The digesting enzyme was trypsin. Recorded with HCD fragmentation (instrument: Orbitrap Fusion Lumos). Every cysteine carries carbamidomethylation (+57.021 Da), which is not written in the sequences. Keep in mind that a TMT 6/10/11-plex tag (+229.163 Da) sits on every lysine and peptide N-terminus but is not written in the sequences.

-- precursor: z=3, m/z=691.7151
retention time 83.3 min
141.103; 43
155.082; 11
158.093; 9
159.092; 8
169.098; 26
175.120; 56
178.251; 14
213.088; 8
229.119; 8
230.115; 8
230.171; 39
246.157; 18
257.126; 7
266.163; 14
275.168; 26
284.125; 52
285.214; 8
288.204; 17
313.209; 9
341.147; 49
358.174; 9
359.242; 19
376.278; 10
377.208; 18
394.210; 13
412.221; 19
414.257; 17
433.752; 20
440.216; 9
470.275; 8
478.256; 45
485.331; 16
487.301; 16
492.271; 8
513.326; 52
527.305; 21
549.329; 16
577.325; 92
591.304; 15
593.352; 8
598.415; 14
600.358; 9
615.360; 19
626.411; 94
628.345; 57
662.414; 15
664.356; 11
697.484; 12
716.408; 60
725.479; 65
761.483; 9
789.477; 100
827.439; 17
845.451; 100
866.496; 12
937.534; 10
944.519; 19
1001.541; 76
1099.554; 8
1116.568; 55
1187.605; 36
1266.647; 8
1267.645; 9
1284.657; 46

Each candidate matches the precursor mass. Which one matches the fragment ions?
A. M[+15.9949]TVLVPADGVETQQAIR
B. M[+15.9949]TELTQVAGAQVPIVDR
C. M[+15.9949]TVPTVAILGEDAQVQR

Answer A: M[+15.9949]TVLVPADGVETQQAIR.

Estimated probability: 0.99
Ion assignments:
ion	m/z
b5	789.48
y7	845.45
b4-CH4SO	626.41
b3	577.33
y9	1001.54
b5-CH4SO	725.48
y6	716.41
y1	175.12
y10	1116.57
b3-CH4SO	513.33
internal PAD	284.13
internal PADG	341.15
y12	1284.66
b2	478.26
internal PA-CO	141.10
tag ion	230.17
y11	1187.61
internal PA	169.10
y8	944.52
y3	359.24
y5	615.36
b1	377.21
y7-H2O	827.44
y2	288.20
b2-CH4SO	414.26
a3	549.33
y4	487.30
a5	761.48
internal PADGV	440.22
internal TQQ	358.17
y12-H2O isotope	1267.65
y1-NH3	158.09
internal VE	229.12
internal TQ	230.12
y4-NH3	470.28
y12-H2O	1266.65
y9-H2O 2+	492.27
internal QQ	257.13